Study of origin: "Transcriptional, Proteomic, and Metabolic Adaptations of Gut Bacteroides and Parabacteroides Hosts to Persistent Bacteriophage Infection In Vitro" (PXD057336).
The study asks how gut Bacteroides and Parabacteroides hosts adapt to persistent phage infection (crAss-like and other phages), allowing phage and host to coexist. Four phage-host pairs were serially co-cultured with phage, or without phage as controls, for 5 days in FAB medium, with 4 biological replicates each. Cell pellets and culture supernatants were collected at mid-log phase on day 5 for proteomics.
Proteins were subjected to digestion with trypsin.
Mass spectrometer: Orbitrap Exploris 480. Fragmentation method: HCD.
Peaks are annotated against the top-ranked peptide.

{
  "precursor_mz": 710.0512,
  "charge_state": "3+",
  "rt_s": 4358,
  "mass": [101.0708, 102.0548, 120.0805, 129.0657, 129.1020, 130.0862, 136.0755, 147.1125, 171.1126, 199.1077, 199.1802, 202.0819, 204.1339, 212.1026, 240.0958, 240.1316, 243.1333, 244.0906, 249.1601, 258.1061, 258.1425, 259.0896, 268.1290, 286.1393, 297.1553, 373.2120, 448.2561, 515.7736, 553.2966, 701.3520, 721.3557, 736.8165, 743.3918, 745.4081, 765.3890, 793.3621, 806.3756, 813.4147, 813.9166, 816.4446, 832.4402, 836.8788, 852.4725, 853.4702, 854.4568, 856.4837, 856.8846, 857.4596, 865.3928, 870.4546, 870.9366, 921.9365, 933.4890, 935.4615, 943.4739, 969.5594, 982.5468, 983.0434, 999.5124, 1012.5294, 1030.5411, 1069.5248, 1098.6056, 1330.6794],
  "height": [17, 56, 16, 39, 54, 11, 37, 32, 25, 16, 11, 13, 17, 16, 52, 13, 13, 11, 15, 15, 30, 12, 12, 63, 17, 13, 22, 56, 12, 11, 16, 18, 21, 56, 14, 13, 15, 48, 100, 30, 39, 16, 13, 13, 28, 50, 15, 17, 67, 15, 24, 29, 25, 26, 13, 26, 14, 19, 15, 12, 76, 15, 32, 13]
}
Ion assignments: {"147.1125": "y(1)", "745.4081": "y(7)", "373.2120": "y(7)²⁺", "832.4402": "y(8)", "933.4890": "y(9)", "1030.5411": "y(10)", "515.7736": "y(10)²⁺", "743.3918": "b(7)", "856.4837": "b(8)", "969.5594": "b(9)", "1098.6056": "b(10)", "130.0862": "y(1)-NH3", "1012.5294": "y(10)-H2O", "129.1020": "a(2)", "268.1290": "internal-PTS-H2O", "286.1393": "internal-PTS", "102.0548": "imm. E"}
Interpretation: VGDTKIELLEPTSPESTIAK
How sure: strong, 90%
Other contenders: none
Modified residues: none; Chemical formula: C93H158N22O34; Error: +0.3 ppm; Backbone bonds with an ion: 8 of 19; Neutral mass: 2127.132 Da